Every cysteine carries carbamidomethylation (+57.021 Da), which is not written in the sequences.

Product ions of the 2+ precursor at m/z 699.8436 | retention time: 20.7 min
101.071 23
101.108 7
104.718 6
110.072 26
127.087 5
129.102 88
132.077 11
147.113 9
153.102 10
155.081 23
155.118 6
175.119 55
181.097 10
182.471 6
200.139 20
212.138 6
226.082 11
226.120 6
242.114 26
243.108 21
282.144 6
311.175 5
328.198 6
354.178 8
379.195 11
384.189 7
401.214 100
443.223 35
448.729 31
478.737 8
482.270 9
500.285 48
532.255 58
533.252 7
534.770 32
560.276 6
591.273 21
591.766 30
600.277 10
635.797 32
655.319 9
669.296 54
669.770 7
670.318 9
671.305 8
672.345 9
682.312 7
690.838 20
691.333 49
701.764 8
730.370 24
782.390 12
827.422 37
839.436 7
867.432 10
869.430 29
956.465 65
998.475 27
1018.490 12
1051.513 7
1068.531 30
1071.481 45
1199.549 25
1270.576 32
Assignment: KAQDSSLHMPER
How sure: 99%
Precursor mass error: +0.4 ppm
Explained intensity: 57%
Protein match: Myb-binding protein 1A (MYBBP1A, Q9BQG0)
Position in protein: 432-443
Fragment matches: 101.07 = Imm-Q, 101.11 = a1, 110.07 = Imm-H, 175.12 = y1, 200.14 = b2, 311.18 = b3-NH3, 328.20 = b3, 384.19 = y3-NH3, 401.21 = y3, 443.22 = b4, 478.74 = y8++, 532.26 = y4, 591.27 = y10-H2O++, 591.77 = y10-NH3++, 600.28 = y10++, 635.80 = y11++, 690.84 = prec-H2O++, 691.33 = prec-NH3++, 730.37 = b7, 782.39 = y6, 839.44 = a8, 867.43 = b8, 869.43 = y7, 956.47 = y8, 998.48 = b9, 1071.48 = y9, 1199.55 = y10, 1270.58 = y11

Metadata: Species: Homo sapiens. Digested with trypsin. The method of fragmentation was HCD.